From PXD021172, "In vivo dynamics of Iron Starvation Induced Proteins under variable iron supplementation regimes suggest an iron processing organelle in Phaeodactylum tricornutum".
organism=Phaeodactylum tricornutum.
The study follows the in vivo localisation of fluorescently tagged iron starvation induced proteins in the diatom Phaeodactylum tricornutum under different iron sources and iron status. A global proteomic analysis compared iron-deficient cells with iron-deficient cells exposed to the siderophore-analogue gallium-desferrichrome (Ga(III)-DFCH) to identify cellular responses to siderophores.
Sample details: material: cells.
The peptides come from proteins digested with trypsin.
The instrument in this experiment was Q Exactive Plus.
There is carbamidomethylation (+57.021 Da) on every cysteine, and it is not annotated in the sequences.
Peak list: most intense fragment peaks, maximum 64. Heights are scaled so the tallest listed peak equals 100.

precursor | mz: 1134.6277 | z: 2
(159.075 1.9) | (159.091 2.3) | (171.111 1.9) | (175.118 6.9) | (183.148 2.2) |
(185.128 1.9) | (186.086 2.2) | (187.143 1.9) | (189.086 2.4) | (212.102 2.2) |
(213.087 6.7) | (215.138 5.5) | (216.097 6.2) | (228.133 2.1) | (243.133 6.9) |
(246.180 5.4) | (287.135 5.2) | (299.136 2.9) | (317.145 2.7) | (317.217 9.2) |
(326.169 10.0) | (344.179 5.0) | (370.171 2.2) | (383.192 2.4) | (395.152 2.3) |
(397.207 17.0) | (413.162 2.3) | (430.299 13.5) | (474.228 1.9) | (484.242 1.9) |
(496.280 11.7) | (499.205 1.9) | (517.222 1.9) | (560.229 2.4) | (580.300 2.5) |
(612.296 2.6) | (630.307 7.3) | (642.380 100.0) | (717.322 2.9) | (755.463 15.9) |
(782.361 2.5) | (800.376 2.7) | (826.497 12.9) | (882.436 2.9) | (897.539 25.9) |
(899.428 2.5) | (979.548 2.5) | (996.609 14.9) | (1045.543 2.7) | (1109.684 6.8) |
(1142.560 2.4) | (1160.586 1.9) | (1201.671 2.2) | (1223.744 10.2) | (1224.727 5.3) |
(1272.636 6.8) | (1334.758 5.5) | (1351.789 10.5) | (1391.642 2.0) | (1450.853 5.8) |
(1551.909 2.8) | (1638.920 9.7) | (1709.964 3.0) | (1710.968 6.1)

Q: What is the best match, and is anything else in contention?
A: LETSQASTVQNLVAAIPDLAVK
Match confidence: 0.99

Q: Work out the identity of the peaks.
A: AS internal (159.075) | VA internal (171.111) | AI internal (185.128) | TS internal (189.086) | PD internal (213.087) | a2 (215.138) | SQ internal (216.097) | VQ internal (228.133) | b2 (243.133) | y2 (246.180) | SQA internal (287.135) | TSQ-18 internal (299.136) | TSQ internal (317.145) | y3 (317.217) | b3-18 (326.169) | b3 (344.179) | AIPD internal (397.207) | y4 (430.299) | b6-18 (612.296) | b6 (630.307) | y6 (642.380) | y7 (755.463) | b8-18 (800.376) | y8 (826.497) | y9 (897.539) | y10 (996.609) | y11 (1109.684) | y12 (1223.744) | b12 (1272.636) | y13-17 (1334.758) | y13 (1351.789) | y14 (1450.853) | y15 (1551.909) | y16 (1638.920) | y17 (1709.964) | y17 isotope (1710.968)

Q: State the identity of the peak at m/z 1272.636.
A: You are looking at b12 at m/z 1272.636, which corresponds to the first 12 residues (LETSQASTVQNL), charge 1+.

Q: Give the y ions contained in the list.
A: y2, y3, y4, y6, y7, y8, y9, y10, y11, y12, y13, y14, y15, y16 and y17.

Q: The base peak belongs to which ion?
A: m/z 642.380 represents y6, namely the last 6 residues (PDLAVK), charge 1+.